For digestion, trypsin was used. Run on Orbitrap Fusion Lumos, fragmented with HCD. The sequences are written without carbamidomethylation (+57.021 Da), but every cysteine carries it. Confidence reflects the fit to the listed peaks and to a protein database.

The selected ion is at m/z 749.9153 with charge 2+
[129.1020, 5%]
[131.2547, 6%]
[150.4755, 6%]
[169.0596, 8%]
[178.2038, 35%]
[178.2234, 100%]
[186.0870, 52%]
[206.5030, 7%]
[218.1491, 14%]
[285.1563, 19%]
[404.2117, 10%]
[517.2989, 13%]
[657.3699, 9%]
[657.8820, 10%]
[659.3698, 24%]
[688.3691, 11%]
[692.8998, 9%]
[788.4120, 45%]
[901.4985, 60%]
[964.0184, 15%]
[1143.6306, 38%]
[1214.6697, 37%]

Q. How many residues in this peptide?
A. Residue count: 14.

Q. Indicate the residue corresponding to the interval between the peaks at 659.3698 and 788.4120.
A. Subtraction gives 129.0422, which matches the residue mass of glutamate (E) (129.0426).

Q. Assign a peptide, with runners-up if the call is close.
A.
- GQVAK[GG]LEAALGEAK | high, 99%

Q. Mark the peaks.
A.
* 129.1020 = y1-H2O+
* 169.0596 = b2-NH3+
* 186.0870 = b2+
* 218.1491 = y2+
* 285.1563 = b3+
* 404.2117 = y4+
* 517.2989 = y5+
* 657.3699 = y12++
* 659.3698 = y7+
* 788.4120 = y8+
* 901.4985 = y9+
* 1143.6306 = y10+
* 1214.6697 = y11+

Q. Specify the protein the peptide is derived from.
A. Prelamin-A/C (LMNA, P02545), residues 167 to 180.

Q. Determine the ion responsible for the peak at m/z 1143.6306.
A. m/z 1143.6306: y10+, the last 10 residues (KLEAALGEAK), charge 1+.

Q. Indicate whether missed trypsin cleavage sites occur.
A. No site was missed.

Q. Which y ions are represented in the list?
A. y2, y4, y5, y7, y8, y9, y10, y11 and y12.